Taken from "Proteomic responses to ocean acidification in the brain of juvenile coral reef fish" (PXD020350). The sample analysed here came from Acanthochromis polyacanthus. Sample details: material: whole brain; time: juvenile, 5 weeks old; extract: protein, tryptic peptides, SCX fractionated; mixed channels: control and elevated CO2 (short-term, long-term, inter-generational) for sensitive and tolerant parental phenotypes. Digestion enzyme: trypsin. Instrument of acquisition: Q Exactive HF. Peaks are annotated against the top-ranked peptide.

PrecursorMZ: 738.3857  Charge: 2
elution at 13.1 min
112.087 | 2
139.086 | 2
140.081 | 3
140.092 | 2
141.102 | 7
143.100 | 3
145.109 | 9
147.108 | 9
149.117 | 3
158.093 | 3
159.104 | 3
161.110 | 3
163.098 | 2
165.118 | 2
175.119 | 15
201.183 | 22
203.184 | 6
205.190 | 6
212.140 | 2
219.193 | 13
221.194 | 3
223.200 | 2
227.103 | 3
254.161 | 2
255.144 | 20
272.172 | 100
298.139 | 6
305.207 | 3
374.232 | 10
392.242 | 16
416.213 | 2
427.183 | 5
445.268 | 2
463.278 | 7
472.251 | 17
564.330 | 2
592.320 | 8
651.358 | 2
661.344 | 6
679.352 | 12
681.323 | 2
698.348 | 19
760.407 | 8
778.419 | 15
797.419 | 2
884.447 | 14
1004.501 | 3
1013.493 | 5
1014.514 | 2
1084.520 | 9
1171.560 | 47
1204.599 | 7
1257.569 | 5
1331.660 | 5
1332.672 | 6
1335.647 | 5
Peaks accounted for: Imm-R-NH3 (112.087), y1-NH3 (158.093), y1 (175.119), internal-PE (227.103), y2-H2O (254.161), y2-NH3 (255.144), y2 (272.172), internal-PEA (298.139), b1 (392.242), internal-PEAE (427.183), b2-H2O (445.268), b2 (463.278), y4 (472.251), a3 (564.330), b3 (592.320), a4 (651.358), b4-H2O (661.344), b4 (679.352), y6-NH3 (681.323), y6 (698.348), b5-H2O (760.407), b5 (778.419), y7 (797.419), y8 (884.447), b7 (1004.501), y9 (1013.493), y10 (1084.520), b9 (1204.599)
Suggested sequence: [iTRAQ8plex]-SAESVPEAEPR, 0.99
Modified residues: an iTRAQ 8-plex tag on the N-terminus | Formula: C55[13C]7H102N17[15N]O23 | Monoisotopic mass: 1474.7570 Da | Matched intensity: 63% | Bond coverage: 8 of 10 | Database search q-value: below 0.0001 | Neutral mass: 1474.757 Da | Order taken from the database: P6-E7, A8-E9